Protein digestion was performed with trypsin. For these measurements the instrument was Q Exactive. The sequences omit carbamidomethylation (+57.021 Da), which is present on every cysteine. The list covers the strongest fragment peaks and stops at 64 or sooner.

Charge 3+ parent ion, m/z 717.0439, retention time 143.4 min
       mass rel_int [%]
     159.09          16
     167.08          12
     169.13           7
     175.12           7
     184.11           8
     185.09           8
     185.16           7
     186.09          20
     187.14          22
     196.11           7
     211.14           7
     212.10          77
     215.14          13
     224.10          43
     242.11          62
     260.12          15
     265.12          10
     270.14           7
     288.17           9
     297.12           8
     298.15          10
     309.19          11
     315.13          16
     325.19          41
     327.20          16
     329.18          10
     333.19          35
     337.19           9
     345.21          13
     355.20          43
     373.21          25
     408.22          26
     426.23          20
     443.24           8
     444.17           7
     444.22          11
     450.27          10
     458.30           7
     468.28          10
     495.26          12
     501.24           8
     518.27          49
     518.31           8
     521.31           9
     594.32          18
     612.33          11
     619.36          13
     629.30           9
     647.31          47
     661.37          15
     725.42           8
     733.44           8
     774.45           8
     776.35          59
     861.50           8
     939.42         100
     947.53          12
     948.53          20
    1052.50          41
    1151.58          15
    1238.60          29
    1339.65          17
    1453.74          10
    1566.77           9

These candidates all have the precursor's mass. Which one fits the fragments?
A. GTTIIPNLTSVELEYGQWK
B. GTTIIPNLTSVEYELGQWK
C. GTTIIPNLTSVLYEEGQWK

GTTIIPNLTSVLYEEGQWK, labeled C.

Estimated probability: 99%
Fragment assignments: imm W at 159.09, internal PN-CO at 184.11, internal GQ at 186.09, internal TI-CO at 187.14, internal IP at 211.14, internal PN at 212.10, internal TI at 215.14, b3-H2O at 242.11, b3 at 260.12, internal EGQ-H2O at 297.12, internal EGQ at 315.13, internal IPN at 325.19, internal NLT at 329.18, y2 at 333.19, a4 at 345.21, b4-H2O at 355.20, b4 at 373.21, internal PNLT at 426.23, y3-H2O at 443.24, internal EEGQ at 444.17, y3-NH3 at 444.22, b5-H2O at 468.28, y4-NH3 at 501.24, y4 at 518.27, internal PNLTSV at 612.33, y5-H2O at 629.30, y5 at 647.31, y6 at 776.35, y7 at 939.42, y8 at 1052.50, y9 at 1151.58, y10 at 1238.60, y11 at 1339.65, y13 at 1566.77